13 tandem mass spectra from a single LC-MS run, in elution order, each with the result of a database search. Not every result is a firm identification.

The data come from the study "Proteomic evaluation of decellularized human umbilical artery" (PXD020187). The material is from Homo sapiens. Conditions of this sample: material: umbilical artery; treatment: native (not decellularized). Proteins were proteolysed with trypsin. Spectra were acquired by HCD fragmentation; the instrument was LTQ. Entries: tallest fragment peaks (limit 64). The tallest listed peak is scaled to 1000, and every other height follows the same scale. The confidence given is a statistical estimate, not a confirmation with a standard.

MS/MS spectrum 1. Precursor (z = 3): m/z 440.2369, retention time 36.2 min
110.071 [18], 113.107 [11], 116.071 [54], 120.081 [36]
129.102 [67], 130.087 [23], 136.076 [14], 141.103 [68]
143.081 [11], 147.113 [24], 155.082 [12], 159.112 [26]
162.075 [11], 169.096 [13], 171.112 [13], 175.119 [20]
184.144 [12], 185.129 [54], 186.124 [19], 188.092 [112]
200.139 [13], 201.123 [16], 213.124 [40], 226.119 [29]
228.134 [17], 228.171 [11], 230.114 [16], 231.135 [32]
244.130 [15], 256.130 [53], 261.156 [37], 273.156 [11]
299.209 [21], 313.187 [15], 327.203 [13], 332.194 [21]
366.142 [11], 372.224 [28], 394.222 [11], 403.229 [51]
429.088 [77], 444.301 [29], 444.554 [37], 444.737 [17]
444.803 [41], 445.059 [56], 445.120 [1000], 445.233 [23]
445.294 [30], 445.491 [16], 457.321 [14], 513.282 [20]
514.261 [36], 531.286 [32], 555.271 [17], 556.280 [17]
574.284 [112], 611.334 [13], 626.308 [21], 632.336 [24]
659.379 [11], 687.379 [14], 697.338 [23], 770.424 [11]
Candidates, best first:
1) (cam)-SKVSDLTQAANK: low
2) SK(cam)VSDLTQAANK: very low
The fragments leave the site open.
Fragment annotation (first sequence): 147.113 = y1, 261.156 = y2, 332.194 = y3, 403.229 = y4, 531.286 = y5, 632.336 = y6, 273.156 = b2, 372.224 = b3, 574.284 = b5, 129.102 = y1-H2O, 130.087 = y1-NH3, 244.130 = y2-NH3, 514.261 = y5-NH3, 256.130 = b2-NH3

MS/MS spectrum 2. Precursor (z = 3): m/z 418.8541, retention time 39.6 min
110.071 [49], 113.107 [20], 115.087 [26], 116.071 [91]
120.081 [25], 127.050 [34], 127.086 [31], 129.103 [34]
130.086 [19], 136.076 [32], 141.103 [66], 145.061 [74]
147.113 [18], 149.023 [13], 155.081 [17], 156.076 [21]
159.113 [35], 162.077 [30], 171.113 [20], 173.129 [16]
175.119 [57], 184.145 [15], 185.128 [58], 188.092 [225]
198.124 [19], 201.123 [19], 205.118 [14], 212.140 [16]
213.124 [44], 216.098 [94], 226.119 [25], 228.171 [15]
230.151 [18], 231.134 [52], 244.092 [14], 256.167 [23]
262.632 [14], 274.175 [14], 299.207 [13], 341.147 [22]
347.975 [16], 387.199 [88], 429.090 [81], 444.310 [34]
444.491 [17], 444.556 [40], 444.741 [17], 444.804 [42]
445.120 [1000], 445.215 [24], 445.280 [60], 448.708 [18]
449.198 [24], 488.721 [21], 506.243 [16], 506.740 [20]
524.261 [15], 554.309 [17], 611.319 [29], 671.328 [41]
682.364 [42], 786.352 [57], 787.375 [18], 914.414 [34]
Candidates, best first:
1) (cam)-DAPQDFHPDR: low
2) D(cam)APQDFHPDR: very low
The fragments leave the site open.
Fragment annotation (first sequence): 175.119 = y1, 387.199 = y3, 524.261 = y4, 262.632 = y4^2, 671.328 = y5, 786.352 = y6, 914.414 = y7, 506.243 = y8^2, 244.092 = b2, 341.147 = b3, 448.708 = y7-H2O^2, 449.198 = y7-NH3^2, 145.061 = a1, 216.098 = a2, 110.071 = Imm-H, 120.081 = Imm-F, 506.740 = y8^2 M+1

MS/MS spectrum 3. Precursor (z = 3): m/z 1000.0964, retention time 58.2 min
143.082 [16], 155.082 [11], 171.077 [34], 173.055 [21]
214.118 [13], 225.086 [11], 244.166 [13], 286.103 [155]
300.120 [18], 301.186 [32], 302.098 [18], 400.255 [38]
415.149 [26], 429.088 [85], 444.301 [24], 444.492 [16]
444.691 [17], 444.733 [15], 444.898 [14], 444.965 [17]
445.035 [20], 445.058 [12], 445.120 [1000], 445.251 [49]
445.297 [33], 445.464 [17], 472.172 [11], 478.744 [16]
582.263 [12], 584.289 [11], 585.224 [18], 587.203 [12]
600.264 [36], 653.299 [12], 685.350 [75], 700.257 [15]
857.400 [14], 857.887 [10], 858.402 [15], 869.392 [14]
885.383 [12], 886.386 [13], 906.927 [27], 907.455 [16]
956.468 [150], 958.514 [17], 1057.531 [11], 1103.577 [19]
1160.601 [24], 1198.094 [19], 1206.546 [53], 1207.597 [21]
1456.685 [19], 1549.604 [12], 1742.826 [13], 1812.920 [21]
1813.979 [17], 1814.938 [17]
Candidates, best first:
1) DGEP(ox)GDP(ox)GEDGKPGDTGPQGFP(ox)GTP(ox)GDVGPK: very low
Fragment annotation: 244.166 = y2, 301.186 = y3, 400.255 = y4, 685.350 = y7, 956.468 = y10, 478.744 = y10^2, 858.402 = y18^2, 906.927 = y19^2, 1206.546 = y25^2, 173.055 = b2, 302.098 = b3, 415.149 = b4, 472.172 = b5, 587.203 = b6, 585.224 = b12-NH3^2, 286.103 = int P(ox)GD, 300.120 = int GEP(ox), 600.264 = int P(ox)GEDGK

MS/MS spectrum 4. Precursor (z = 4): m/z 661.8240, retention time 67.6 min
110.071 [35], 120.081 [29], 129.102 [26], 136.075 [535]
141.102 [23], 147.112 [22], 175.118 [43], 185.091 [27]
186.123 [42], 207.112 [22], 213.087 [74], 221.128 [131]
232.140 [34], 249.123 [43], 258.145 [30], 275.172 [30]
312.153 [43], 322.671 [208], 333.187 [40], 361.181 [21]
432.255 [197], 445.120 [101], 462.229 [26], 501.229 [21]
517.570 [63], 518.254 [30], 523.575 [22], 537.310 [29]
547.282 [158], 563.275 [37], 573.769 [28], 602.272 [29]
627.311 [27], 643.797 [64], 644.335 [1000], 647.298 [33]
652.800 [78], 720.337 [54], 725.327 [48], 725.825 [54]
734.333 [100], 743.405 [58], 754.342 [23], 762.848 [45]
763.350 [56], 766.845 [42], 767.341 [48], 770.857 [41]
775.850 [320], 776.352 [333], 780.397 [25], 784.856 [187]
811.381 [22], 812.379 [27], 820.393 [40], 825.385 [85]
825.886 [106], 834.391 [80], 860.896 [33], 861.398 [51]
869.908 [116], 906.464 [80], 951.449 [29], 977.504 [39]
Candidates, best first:
1) K(cam)THIQDNHDGTYTVAYVPDVTGR: low
2) (cam)-KTHIQDNHDGTYTVAYVPDVTGR: very low
3) KTH(cam)IQDNHDGTYTVAYVPDVTGR: very low
The fragments leave the site open.
Fragment annotation (first sequence): 175.118 = y1, 232.140 = y2, 333.187 = y3, 432.255 = y4, 547.282 = y5, 644.335 = y6, 322.671 = y6^2, 743.405 = y7, 906.464 = y8, 977.504 = y9, 820.393 = y22^3, 537.310 = b4, 780.397 = b6, 573.769 = b9^2, 602.272 = b10^2, 652.800 = b11^2, 734.333 = b12^2, 784.856 = b13^2, 523.575 = b13^3, 834.391 = b14^2, 869.908 = b15^2, 951.449 = b16^2, 627.311 = y6-NH3, 643.797 = b11-H2O^2, 725.327 = b12-H2O^2, 725.825 = b12-NH3^2, 775.850 = b13-H2O^2, 825.385 = b14-H2O^2, 860.896 = b15-H2O^2, 861.398 = b15-NH3^2, 185.091 = int PD-CO, 213.087 = int PD, 258.145 = int VTG, 312.153 = int VPD, 110.071 = Imm-H, 136.075 = Imm-Y, 776.352 = b13-H2O^2 M+1, 825.886 = b14-H2O^2 M+1

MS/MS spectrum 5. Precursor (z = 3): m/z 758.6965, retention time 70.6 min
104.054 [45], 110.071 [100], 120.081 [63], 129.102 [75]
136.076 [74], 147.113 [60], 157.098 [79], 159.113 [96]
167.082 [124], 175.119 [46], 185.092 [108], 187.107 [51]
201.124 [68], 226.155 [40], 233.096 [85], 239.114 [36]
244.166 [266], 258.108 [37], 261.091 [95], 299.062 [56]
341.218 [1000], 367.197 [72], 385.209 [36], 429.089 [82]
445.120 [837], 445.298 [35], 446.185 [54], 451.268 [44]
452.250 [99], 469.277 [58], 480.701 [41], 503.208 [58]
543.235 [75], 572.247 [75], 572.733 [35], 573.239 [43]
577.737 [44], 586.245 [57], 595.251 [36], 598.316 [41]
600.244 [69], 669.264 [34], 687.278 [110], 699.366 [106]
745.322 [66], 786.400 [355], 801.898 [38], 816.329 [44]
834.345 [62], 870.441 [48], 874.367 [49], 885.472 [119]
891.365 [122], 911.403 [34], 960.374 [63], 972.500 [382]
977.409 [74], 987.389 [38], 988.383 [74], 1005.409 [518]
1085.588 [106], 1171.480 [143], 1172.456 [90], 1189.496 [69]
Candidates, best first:
1) METTHSFGNPSISVSTQ(deam)QPPK: very high
Molecular formula: C97H152N26O35S | Order taken from the database: M1-E2, T3-H5, P10-S11
Fragment annotation: 147.113 = y1, 244.166 = y2, 341.218 = y3, 469.277 = y4, 598.316 = y5, 699.366 = y6, 786.400 = y7, 885.472 = y8, 972.500 = y9, 1085.588 = y10, 261.091 = b2, 600.244 = b5, 687.278 = b6, 834.345 = b7, 891.365 = b8, 446.185 = b8^2, 1005.409 = b9, 503.208 = b9^2, 1189.496 = b11, 595.251 = b11^2, 129.102 = y1-H2O, 226.155 = y2-H2O, 451.268 = y4-H2O, 452.250 = y4-NH3, 669.264 = b6-H2O, 816.329 = b7-H2O, 988.383 = b9-NH3, 1171.480 = b11-H2O, 586.245 = b11-H2O^2, 233.096 = a2, 572.247 = a5, 977.409 = a9, 157.098 = int PS-CO, 159.113 = int SV-CO, 167.082 = int PS-H2O, 185.092 = int PS, 187.107 = int SV, 201.124 = int SI, 239.114 = int TH, 258.108 = int Q(deam)Q, 385.209 = int PSIS, 104.054 = Imm-M, 110.071 = Imm-H, 120.081 = Imm-F

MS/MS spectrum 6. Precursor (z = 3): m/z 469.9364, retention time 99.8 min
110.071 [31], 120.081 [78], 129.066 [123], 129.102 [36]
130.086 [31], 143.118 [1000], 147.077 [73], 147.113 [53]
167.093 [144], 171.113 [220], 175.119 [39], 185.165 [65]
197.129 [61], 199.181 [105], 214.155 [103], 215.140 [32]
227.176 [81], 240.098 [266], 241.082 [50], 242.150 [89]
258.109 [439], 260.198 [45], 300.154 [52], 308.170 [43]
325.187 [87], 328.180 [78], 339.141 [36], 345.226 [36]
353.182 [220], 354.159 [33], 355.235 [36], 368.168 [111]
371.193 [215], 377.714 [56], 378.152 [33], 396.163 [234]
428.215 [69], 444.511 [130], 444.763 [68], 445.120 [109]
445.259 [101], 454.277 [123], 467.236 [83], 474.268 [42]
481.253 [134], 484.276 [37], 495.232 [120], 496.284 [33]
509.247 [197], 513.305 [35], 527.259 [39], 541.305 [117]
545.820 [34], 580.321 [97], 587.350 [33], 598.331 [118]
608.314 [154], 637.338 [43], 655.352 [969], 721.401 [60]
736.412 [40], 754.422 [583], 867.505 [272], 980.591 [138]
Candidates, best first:
1) GLEQLLVGGSH(cam)LK: high
Molecular formula: C62H106N18O19 | Order taken from the database: G1-L2, G9-S10
Fragment annotation: 147.113 = y1, 260.198 = y2, 454.277 = y3, 598.331 = y5, 655.352 = y6, 328.180 = y6^2, 754.422 = y7, 377.714 = y7^2, 980.591 = y9, 171.113 = b2, 300.154 = b3, 428.215 = b4, 541.305 = b5, 129.102 = y1-H2O, 130.086 = y1-NH3, 580.321 = y5-H2O, 637.338 = y6-H2O, 545.820 = y10-H2O^2, 143.118 = a2, 513.305 = a5, 199.181 = int LL-CO, 214.155 = int QL-CO, 227.176 = int LL, 240.098 = int EQ-H2O, 242.150 = int QL, 258.109 = int EQ, 308.170 = int H(cam)L, 339.141 = int GSH(cam), 353.182 = int LEQ-H2O, 355.235 = int QLL, 371.193 = int LEQ, 396.163 = int GGSH(cam), 484.276 = int LEQL, 110.071 = Imm-H

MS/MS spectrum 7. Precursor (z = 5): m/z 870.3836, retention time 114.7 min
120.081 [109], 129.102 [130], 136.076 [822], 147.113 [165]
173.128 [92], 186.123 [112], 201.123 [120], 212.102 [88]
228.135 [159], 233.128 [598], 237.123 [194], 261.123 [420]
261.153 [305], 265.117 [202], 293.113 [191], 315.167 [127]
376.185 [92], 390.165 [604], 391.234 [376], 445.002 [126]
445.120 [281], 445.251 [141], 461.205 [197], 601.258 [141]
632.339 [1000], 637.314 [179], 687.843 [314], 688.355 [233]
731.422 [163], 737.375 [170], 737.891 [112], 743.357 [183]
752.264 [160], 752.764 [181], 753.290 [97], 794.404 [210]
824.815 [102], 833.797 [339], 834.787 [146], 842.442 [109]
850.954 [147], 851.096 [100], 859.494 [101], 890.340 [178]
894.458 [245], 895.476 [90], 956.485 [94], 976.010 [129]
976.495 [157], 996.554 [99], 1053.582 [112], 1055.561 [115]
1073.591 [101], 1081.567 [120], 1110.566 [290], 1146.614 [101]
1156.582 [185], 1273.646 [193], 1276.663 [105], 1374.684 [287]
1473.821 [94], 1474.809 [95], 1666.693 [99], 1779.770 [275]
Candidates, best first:
1) MSCM(ox)DNKDGSCSVEYIPYEAGTYSLNVTYGGHQVPGSPFK: low
2) M(ox)SCMDNKDGSCSVEYIPYEAGTYSLNVTYGGHQVPGSPFK: very low
The fragments leave the site open.
Fragment annotation (first sequence): 147.113 = y1, 391.234 = y3, 632.339 = y6, 1110.566 = y11, 1273.646 = y12, 637.314 = y12^2, 1374.684 = y13, 687.843 = y13^2, 737.375 = y14^2, 794.404 = y15^2, 850.954 = y16^2, 894.458 = y17^2, 752.264 = b14^2, 833.797 = b15^2, 890.340 = b16^2, 129.102 = y1-H2O, 842.442 = y8-NH3, 173.128 = int SL-CO, 201.123 = int SL, 228.135 = int LN, 233.128 = int PY-CO, 237.123 = int TY-CO, 261.123 = int PY, 265.117 = int TY, 293.113 = int EY, 315.167 = int SLN, 390.165 = int PYE, 461.205 = int PYEA, 120.081 = Imm-F, 136.076 = Imm-Y, 752.764 = b14^2 M+1

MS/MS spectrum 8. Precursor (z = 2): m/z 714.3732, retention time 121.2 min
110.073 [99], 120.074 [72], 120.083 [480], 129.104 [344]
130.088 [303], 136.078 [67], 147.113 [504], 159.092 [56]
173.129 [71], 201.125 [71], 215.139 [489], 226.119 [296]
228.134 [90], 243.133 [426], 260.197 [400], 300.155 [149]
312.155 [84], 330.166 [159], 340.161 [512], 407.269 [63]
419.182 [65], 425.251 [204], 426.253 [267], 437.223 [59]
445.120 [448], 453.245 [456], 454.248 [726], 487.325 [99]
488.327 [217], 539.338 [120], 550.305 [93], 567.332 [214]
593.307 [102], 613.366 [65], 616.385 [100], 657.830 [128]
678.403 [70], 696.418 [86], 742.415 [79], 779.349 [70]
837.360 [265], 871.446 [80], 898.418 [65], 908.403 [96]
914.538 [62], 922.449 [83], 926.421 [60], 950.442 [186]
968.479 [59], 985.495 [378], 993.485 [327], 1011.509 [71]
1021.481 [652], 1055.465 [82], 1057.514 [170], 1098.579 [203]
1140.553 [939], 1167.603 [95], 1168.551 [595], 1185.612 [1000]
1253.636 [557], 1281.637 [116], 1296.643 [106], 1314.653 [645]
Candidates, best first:
1) IESLNEEIAFLK + a sodium ion in place of a proton (+21.982 Da) (site open): high
Fragment annotation: 147.113 = y1, 260.197 = y2, 407.269 = y3, 742.415 = y6, 871.446 = y7, 985.495 = y8, 1098.579 = y9, 1185.612 = y10, 593.307 = y10^2, 1314.653 = y11, 657.830 = y11^2, 243.133 = b2, 330.166 = b3, 837.360 = b7, 950.442 = b8, 1021.481 = b9, 1168.551 = b10, 1281.637 = b11, 130.088 = y1-NH3, 1167.603 = y10-H2O, 1296.643 = y11-H2O, 312.155 = b3-H2O, 215.139 = a2, 922.449 = a8, 993.485 = a9, 1140.553 = a10, 1253.636 = a11, 173.129 = int SL-CO, 201.125 = int SL, 228.134 = int LN, 120.083 = Imm-F

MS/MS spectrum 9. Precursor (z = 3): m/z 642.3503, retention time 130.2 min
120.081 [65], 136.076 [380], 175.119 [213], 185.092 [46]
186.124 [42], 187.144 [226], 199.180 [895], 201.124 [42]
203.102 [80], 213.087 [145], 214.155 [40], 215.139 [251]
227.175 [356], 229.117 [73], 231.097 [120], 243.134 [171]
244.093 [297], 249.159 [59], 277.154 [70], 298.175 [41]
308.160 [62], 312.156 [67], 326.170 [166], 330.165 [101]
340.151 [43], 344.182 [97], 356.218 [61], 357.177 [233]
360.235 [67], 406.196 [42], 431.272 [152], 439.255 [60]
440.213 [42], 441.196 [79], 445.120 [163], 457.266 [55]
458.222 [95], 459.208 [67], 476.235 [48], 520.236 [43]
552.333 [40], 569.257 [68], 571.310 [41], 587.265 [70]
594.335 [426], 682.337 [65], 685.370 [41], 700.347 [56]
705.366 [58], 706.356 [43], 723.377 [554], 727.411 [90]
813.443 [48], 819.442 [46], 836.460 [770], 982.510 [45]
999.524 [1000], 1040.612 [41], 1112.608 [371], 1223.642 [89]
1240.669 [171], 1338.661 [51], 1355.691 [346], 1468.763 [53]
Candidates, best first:
1) LLETIDQLYLEYAK(cam)R: high
Molecular formula: C88H141N21O27 | Order taken from the database: none
Fragment annotation: 175.119 = y1, 360.235 = y2, 431.272 = y3, 594.335 = y4, 723.377 = y5, 836.460 = y6, 999.524 = y7, 1112.608 = y8, 1240.669 = y9, 1355.691 = y10, 227.175 = b2, 356.218 = b3, 457.266 = b4, 685.370 = b6, 705.366 = y5-H2O, 706.356 = y5-NH3, 819.442 = y6-NH3, 1223.642 = y9-NH3, 1338.661 = y10-NH3, 439.255 = b4-H2O, 552.333 = b5-H2O, 199.180 = a2, 187.144 = int TI-CO, 201.124 = int ID-CO, 203.102 = int ET-CO, 213.087 = int ET-H2O, 215.139 = int TI, 229.117 = int ID, 231.097 = int ET, 243.134 = int LE, 244.093 = int DQ, 249.159 = int LY-CO, 277.154 = int LY, 312.156 = int TID-H2O, 326.170 = int LET-H2O, 330.165 = int TID, 344.182 = int LET, 357.177 = int IDQ, 406.196 = int YLE, 458.222 = int TIDQ, 459.208 = int ETID, 520.236 = int DQLY, 569.257 = int YLEY, 136.076 = Imm-Y

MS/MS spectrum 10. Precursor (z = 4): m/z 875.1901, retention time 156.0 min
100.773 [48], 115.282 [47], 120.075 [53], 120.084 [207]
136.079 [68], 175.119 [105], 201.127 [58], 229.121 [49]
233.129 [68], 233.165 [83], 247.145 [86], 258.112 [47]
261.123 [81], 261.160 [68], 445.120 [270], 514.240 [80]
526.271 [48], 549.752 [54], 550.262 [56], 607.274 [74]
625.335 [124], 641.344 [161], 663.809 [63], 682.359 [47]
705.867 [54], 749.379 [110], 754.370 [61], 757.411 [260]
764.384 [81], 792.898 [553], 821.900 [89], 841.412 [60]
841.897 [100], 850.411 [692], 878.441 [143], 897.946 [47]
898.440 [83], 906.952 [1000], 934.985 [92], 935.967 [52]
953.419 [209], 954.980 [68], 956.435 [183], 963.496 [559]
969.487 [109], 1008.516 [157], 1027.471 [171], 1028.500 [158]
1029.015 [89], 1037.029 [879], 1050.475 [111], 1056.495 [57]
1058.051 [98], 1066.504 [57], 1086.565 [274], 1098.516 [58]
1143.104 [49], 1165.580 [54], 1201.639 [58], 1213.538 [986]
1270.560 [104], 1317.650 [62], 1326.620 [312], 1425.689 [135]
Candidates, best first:
1) PYPPAVESDAADIVFLIDSSEGVRPDGFAH(cam)IR: low
2) YPPPAVESDAADIVFLIDSSEGVRPDGFAH(cam)IR: very low
These differ by one swap of neighbours.
Fragment annotation (first sequence): 175.119 = y1, 757.411 = y6, 969.487 = y8, 641.344 = y11^2, 705.867 = y12^2, 749.379 = y13^2, 792.898 = y14^2, 850.411 = y15^2, 906.952 = y16^2, 963.496 = y17^2, 1037.029 = y18^2, 1086.565 = y19^2, 1143.104 = y20^2, 261.123 = b2, 526.271 = b5, 625.335 = b6, 754.370 = b7, 841.412 = b8, 956.435 = b9, 1027.471 = b10, 1098.516 = b11, 1213.538 = b12, 1326.620 = b13, 1425.689 = b14, 841.897 = y15-NH3^2, 897.946 = y16-H2O^2, 898.440 = y16-NH3^2, 954.980 = y17-NH3^2, 233.129 = a2, 233.165 = int FL-CO, 247.145 = int VF, 261.160 = int FL

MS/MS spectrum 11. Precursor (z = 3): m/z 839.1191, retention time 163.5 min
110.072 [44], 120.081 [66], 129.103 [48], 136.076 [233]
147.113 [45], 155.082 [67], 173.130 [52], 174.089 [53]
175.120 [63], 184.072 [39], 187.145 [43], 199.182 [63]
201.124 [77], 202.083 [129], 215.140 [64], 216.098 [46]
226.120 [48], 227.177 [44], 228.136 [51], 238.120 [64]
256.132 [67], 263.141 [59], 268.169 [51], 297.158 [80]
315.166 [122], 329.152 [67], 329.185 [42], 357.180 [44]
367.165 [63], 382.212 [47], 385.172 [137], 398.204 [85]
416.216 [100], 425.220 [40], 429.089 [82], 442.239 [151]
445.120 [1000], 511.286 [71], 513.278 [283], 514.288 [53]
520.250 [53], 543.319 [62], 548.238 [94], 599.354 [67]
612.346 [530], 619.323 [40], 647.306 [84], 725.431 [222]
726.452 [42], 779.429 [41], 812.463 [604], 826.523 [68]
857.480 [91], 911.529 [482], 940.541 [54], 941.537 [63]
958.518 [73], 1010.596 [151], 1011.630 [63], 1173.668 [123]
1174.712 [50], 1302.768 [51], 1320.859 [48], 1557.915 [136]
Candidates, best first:
1) NSITLTNLTPGTEYVVSIVALN(-nh3)GR: moderate
Fragment annotation: 175.120 = y1, 329.152 = y3, 442.239 = y4, 513.278 = y5, 612.346 = y6, 725.431 = y7, 812.463 = y8, 911.529 = y9, 1010.596 = y10, 1173.668 = y11, 779.429 = y15^2, 202.083 = b2, 315.166 = b3, 416.216 = b4, 857.480 = b8, 958.518 = b9, 425.220 = y4-NH3, 184.072 = b2-H2O, 297.158 = b3-H2O, 398.204 = b4-H2O, 511.286 = b5-H2O, 174.089 = a2, 155.082 = int PG, 173.130 = int SI-CO, 187.145 = int IT-CO, 201.124 = int SI, 215.140 = int IT, 216.098 = int TN, 228.136 = int NL, 263.141 = int YV, 385.172 = int PGTE, 548.238 = int PGTEY, 647.306 = int PGTEYV, 136.076 = Imm-Y

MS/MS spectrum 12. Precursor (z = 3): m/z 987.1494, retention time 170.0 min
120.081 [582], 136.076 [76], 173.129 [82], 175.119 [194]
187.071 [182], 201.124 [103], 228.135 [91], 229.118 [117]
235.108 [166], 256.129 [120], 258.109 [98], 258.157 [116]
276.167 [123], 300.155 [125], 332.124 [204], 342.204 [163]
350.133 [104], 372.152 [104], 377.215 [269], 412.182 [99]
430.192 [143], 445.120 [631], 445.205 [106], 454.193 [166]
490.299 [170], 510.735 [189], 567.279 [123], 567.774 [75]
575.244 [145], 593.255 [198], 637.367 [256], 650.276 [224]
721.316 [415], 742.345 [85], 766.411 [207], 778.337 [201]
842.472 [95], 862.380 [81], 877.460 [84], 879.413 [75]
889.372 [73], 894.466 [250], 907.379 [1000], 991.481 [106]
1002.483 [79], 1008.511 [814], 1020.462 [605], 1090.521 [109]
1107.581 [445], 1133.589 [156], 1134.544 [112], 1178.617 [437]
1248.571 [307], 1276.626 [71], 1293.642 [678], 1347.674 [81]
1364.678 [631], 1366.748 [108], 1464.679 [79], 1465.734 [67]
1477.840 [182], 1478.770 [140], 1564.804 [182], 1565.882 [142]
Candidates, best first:
1) (cam)-TPSSYGAGELLDFSLADAVNQEFLTTR: moderate
Fragment annotation: 175.119 = y1, 276.167 = y2, 377.215 = y3, 490.299 = y4, 637.367 = y5, 766.411 = y6, 894.466 = y7, 1008.511 = y8, 1107.581 = y9, 1178.617 = y10, 1293.642 = y11, 1364.678 = y12, 1564.804 = y14, 256.129 = b2, 430.192 = b4, 593.255 = b5, 650.276 = b6, 721.316 = b7, 778.337 = b8, 907.379 = b9, 1020.462 = b10, 1248.571 = b12, 258.157 = y2-H2O, 991.481 = y8-NH3, 1276.626 = y11-NH3, 412.182 = b4-H2O, 575.244 = b5-H2O, 889.372 = b9-H2O, 228.135 = a2, 173.129 = int SL-CO, 187.071 = int GE, 201.124 = int SL, 229.118 = int LD, 235.108 = int FS, 258.109 = int QE, 300.155 = int GEL, 332.124 = int DFS-H2O, 342.204 = int LLD, 350.133 = int DFS, 372.152 = int NQE, 120.081 = Imm-F, 136.076 = Imm-Y

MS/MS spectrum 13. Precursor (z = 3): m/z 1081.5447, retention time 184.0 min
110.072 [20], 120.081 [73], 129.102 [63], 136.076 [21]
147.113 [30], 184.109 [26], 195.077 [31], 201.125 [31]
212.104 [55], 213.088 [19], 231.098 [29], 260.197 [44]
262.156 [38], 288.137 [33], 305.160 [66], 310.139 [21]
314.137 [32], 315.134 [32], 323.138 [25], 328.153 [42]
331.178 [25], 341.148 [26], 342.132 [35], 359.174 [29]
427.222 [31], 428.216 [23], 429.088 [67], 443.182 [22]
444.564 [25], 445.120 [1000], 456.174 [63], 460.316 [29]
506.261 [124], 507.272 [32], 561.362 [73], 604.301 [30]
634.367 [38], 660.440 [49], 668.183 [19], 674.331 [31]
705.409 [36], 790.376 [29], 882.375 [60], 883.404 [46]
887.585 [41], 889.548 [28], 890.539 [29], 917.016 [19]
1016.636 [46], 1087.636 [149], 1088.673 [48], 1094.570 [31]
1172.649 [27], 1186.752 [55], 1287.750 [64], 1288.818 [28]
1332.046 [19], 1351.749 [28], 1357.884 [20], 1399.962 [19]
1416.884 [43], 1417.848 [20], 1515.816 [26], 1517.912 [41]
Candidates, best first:
1) FRLGTSDATGSLQGDSMTETVAENIVTSILK selected as M+1: low
2) FRLGTSDATGSLQ(deam)GDSMTETVAENIVTSILK: very low
The 1 Da shift has two readings: isotope or deamidation.
Fragment annotation (first sequence): 147.113 = y1, 260.197 = y2, 460.316 = y4, 561.362 = y5, 660.440 = y6, 1087.636 = y10, 1287.750 = y12, 129.102 = y1-H2O, 120.081 = Imm-F